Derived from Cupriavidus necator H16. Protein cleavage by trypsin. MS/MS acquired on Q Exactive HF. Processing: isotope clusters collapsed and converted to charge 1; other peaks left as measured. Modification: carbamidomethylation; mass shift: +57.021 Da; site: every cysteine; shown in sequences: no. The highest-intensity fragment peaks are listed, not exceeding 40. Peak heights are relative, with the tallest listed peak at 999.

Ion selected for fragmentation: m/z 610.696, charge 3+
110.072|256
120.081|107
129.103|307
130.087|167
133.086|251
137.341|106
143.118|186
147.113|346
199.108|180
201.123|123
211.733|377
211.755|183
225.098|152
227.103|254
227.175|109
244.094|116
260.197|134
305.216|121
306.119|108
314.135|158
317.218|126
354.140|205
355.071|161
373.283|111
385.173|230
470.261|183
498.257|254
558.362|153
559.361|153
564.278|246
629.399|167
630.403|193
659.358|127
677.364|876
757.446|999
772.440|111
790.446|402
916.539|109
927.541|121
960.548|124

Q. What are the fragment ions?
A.
147.11 y1+ +K
260.20 y2+ +L
373.28 y3+ +L
757.45 y7+
225.10 b2+ +HS
354.14 b3+ +E
564.28 b5+ +PI
677.36 b6+ +L
790.45 b7+ +L
960.55 b9+ +LG
129.10 y1-H2O+
130.09 y1-NH3+
772.44 b7-H2O+
199.11 internal EP-CO
227.10 internal EP
227.18 internal IL
314.14 internal SEP
385.17 internal PESA
498.26 internal PESAL
110.07 Imm-H

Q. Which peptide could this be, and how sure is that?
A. HSEPILLLGIPESALLK
Estimated probability: 99%

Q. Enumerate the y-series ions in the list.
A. y1, y2, y3 and y7.

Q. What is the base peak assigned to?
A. m/z 757.446 represents y7+, namely the last 7 residues (PESALLK), charge 1+.

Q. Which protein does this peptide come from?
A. Putative transcription regulator (nosR, Q7WX90), residues 127 to 143.

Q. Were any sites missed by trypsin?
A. No.